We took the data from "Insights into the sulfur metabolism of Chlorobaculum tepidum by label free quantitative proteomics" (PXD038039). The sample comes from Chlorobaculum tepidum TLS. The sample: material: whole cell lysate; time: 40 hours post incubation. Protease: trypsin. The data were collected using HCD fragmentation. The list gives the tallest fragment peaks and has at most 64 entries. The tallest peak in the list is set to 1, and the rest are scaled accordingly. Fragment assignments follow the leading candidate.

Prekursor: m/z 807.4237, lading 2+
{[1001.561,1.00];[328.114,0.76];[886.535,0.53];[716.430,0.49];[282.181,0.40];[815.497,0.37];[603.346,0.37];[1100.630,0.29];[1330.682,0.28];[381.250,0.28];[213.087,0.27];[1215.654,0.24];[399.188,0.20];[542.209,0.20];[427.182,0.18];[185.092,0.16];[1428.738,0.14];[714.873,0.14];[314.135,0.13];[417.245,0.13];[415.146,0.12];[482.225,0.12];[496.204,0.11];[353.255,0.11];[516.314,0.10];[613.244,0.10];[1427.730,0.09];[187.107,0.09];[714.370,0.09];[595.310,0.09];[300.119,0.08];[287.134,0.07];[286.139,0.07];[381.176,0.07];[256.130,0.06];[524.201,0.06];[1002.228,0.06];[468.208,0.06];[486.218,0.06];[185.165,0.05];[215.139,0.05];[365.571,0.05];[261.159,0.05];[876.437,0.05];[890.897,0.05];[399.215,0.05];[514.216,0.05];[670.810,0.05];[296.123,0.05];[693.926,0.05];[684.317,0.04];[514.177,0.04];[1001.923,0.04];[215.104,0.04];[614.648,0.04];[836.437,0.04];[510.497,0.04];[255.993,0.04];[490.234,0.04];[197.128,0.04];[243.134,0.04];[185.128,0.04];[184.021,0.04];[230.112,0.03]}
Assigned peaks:
1001.561 → y9
328.114 → int PDD
886.535 → y8
716.430 → y6
815.497 → y7
603.346 → y5
1100.630 → y10
1330.682 → y12
213.087 → int PD
1215.654 → y11
399.188 → b4
542.209 → int PDDVD
427.182 → int PDDV
185.092 → int SP
1428.738 → y13 13C
714.873 → y13(2+) 13C
417.245 → y3
415.146 → int SPDD
496.204 → b5-H2O
516.314 → y4
613.244 → int PDDVDA
1427.730 → y13
187.107 → b2
714.370 → y13(2+)
300.119 → int SPD
287.134 → y2-NH3
286.139 → int VDA
381.176 → b4-H2O
486.218 → a5
215.139 → int IE-CO
514.216 → b5
215.104 → int DV
243.134 → int IE
Plausible peptides:
#1 VSPDDVDAVLSVIER (confidence 99%)
Molecular formula: C69H116N18O26
Theoretical neutral mass: 1612.8308 Da
Backbone bonds with an ion: 11 of 14
Source protein: Ferredoxin, 2Fe-2S (CT1655, Q8KBX7)
Residues: 81-95
Order not fixed by the main ion series: V1-S2, I13-R15